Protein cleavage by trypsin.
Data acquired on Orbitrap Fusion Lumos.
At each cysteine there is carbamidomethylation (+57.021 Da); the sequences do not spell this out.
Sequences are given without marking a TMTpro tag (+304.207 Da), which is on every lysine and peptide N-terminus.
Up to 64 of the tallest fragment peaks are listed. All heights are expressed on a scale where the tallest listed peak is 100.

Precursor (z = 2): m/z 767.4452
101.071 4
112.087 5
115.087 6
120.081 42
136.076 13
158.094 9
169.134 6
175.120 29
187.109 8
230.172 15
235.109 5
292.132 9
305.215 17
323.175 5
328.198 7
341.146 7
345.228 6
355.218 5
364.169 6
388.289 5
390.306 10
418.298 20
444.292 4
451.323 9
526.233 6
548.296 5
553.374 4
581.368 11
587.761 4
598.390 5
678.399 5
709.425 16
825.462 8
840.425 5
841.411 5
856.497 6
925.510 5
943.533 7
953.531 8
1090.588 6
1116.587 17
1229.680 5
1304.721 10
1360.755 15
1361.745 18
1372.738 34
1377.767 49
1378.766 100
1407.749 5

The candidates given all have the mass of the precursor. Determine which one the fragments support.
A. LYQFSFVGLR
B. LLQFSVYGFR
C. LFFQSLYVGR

Answer: A, LYQFSFVGLR.

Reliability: confident, 99%
Labelled peaks: Imm-Q = 101.071, Imm-R-NH3 = 112.087, Imm-F = 120.081, Imm-Y = 136.076, y1-NH3 = 158.094, y1 = 175.120, intact tag = 305.215, y3-NH3 = 328.198, y3 = 345.228, a1 = 390.306, b1 = 418.298, y4 = 444.292, internal-YQFS = 526.233, a2 = 553.374, b2 = 581.368, y6 = 678.399, b3 = 709.425, y7 = 825.462, b4 = 856.497, b5-H2O = 925.510, b5 = 943.533, y8 = 953.531, b6 = 1090.588, y9 = 1116.587, b8-NH3 = 1229.680